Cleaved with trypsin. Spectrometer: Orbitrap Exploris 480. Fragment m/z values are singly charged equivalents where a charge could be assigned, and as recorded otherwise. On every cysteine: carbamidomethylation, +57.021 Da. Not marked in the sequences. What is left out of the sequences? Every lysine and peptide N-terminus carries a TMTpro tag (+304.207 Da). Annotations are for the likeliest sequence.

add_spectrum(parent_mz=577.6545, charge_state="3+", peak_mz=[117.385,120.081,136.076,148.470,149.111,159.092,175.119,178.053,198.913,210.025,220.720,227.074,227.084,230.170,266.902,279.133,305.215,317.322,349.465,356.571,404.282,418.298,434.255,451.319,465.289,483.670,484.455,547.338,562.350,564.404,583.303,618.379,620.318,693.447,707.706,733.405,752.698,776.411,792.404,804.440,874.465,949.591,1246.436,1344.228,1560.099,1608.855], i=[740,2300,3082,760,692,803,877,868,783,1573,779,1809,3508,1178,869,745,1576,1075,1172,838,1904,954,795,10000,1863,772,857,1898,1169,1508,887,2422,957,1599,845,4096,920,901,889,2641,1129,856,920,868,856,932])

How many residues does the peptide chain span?
It contains 10 residues.

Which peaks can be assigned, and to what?
  451.32 y1 +K
  564.40 y2 +L
  693.45 y3 +E
  434.26 b1 +E
  547.34 b2 +L
  618.38 b3 +A
  733.41 b4 +D
  804.44 b5 +A
  305.22 intact tag

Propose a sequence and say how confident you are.
ELADASM[Oxidation]ELK, 99%

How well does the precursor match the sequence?
Error 0.0 ppm vs. calculated m/z 577.6545.